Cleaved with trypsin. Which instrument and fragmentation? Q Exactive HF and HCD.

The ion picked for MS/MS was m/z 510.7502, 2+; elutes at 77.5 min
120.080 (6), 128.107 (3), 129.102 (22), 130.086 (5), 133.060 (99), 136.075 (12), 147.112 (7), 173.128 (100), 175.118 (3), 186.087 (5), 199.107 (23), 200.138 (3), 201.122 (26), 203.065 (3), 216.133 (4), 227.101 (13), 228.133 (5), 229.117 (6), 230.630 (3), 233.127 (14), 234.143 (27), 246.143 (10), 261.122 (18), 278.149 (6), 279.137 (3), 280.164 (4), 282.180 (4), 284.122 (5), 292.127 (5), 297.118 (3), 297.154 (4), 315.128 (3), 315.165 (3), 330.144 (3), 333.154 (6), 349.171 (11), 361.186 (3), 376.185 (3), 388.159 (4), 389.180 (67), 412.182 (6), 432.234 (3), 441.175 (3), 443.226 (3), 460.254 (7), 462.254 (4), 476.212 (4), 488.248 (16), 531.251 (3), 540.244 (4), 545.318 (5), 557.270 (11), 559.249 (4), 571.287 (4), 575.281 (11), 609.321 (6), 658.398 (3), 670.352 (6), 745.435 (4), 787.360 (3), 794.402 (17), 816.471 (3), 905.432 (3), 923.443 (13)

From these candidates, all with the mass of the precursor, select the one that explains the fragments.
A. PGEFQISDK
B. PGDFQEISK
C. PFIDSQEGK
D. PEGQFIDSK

Answer D: PEGQFIDSK. Per candidate, the matched b and y ions number 6 for A, 4 for B, 2 for C and 12 for D.

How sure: 99%
Peak identities: 147.112 = y1 | 234.143 = y2 | 349.171 = y3 | 462.254 = y4 | 609.321 = y5 | 794.402 = y7 | 923.443 = y8 | 227.101 = b2 | 284.122 = b3 | 412.182 = b4 | 559.249 = b5 | 787.360 = b7 | 129.102 = y1-H2O | 130.086 = y1-NH3 | 216.133 = y2-H2O | 905.432 = y8-H2O | 199.107 = a2 | 531.251 = a5 | 297.118 = internal EGQ-H2O | 315.128 = internal EGQ | 333.154 = internal GQF | 376.185 = internal FID | 120.080 = imm. F